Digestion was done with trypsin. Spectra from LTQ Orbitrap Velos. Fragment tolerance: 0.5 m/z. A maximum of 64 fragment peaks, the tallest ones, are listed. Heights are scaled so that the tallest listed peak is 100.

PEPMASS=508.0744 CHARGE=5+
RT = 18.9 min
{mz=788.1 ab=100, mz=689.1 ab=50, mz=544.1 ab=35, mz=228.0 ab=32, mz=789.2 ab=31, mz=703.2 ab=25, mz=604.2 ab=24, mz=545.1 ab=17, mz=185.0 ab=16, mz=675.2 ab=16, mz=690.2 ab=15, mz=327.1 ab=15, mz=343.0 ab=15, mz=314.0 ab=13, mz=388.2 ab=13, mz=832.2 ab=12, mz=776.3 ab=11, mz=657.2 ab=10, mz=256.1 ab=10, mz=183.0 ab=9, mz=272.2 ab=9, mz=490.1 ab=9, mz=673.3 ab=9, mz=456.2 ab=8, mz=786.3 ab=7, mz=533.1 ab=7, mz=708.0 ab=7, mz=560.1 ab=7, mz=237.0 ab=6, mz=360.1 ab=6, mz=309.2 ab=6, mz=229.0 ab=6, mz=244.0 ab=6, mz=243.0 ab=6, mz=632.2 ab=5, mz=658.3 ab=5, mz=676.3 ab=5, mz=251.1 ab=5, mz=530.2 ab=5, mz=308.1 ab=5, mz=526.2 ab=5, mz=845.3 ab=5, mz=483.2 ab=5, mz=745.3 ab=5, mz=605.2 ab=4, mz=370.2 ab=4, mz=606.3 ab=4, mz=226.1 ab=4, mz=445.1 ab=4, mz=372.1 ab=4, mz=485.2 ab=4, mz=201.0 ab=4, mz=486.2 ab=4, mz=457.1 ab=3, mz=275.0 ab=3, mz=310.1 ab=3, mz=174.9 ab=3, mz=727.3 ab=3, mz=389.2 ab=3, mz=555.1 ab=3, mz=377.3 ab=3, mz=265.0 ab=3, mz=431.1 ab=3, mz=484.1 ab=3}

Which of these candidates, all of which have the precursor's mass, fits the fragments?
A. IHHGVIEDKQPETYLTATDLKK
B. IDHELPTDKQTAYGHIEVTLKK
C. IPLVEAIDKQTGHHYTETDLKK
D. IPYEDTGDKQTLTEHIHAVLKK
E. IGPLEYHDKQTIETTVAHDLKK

Candidate A. b and y ions matched: 13 for A, 5 for B, 6 for C, 5 for D and 6 for E.

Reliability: 99%
Fragment annotation: 275.0 -> y2 +KK, 388.2 -> y3 +L, 604.2 -> y5 +TD, 675.2 -> y6 +A, 776.3 -> y7 +T, 251.1 -> b2 +IH, 445.1 -> b4 +HG, 544.1 -> b5 +V, 657.2 -> b6 +I, 786.3 -> b7 +E, 485.2 -> y4-18, 360.1 -> a3, 389.2 -> y3+i, 545.1 -> b5+i, 605.2 -> y5+i, 676.3 -> y6+i